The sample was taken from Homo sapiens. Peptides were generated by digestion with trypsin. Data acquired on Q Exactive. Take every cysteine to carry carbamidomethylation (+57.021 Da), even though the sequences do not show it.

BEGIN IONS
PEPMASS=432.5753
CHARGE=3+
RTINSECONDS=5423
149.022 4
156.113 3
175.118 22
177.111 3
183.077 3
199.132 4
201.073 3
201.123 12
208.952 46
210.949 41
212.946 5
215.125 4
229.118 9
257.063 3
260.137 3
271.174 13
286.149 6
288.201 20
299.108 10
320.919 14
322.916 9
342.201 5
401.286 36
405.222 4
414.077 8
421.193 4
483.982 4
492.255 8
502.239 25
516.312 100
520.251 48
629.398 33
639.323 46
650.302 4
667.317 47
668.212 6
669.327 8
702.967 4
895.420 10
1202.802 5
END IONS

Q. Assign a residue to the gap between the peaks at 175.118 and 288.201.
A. Between the peaks lies a gap of 113.083, matching leucine or isoleucine (L/I), for which the residue mass is 113.084.

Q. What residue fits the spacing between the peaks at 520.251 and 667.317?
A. They sit 147.066 apart, and that matches phenylalanine (F) (residue mass 147.068).

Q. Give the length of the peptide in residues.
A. Number of residues: 10.

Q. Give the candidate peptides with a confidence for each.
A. REFSFLDILR
Chance of being right: 99%

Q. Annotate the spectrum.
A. y1+ at 175.12 | LD-CO internal at 201.12 | LD internal at 229.12 | y2-NH3+ at 271.17 | b2+ at 286.15 | y2+ at 288.20 | LDI internal at 342.20 | y3+ at 401.29 | a3+ at 405.22 | a4+ at 492.26 | b4-H2O+ at 502.24 | y4+ at 516.31 | b4+ at 520.25 | y5+ at 629.40 | a5+ at 639.32 | b5-NH3+ at 650.30 | b5+ at 667.32 | b7+ at 895.42

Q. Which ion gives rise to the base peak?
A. The peak at m/z 516.312 is the ion y4+, which here means the last 4 residues (DILR), charge 1+.

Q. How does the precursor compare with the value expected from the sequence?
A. Theoretical m/z 432.5751; mass error +0.5 ppm.